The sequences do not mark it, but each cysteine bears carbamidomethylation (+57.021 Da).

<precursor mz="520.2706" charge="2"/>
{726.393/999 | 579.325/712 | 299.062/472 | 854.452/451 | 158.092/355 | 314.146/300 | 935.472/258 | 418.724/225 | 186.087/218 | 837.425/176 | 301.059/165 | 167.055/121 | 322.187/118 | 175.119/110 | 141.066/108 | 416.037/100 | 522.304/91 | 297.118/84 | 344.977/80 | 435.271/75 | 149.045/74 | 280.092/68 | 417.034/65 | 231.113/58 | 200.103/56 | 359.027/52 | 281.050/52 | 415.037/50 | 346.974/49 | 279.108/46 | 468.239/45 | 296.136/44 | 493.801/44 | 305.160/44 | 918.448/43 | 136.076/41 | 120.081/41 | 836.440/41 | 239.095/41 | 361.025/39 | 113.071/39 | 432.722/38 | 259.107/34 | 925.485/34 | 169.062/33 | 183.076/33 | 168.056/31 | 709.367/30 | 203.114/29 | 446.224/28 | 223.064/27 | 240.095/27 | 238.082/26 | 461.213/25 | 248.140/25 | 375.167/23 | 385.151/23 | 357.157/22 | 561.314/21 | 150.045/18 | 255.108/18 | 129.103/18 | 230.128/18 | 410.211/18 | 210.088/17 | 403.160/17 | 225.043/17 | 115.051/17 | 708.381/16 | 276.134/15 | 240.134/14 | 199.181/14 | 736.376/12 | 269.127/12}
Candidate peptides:
  NAQFGSIFR [low, 50%]
  NAQFGSLFR [low, 50%]
Observed mass: 1038.527 Da
Peak annotations (first sequence):
immonium F: 120.081
a2: 158.092
b2-NH3: 169.062
y1: 175.119
b2: 186.087
int. AQ: 200.103
int. QF-CO: 248.140
int. QF: 276.134
b3-H2O: 296.136
b3-NH3: 297.118
y2-NH3: 305.160
b3: 314.146
y2: 322.187
y7-H2O^2+: 418.724
y3: 435.271
b4: 461.213
y4: 522.304
y5-H2O: 561.314
y5: 579.325
y6-H2O: 708.381
y6-NH3: 709.367
y6: 726.393
y7-H2O: 836.440
y7-NH3: 837.425
y7: 854.452
y8: 925.485

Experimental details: The biological source of the sample is Homo sapiens. Note that fragmentation was by HCD.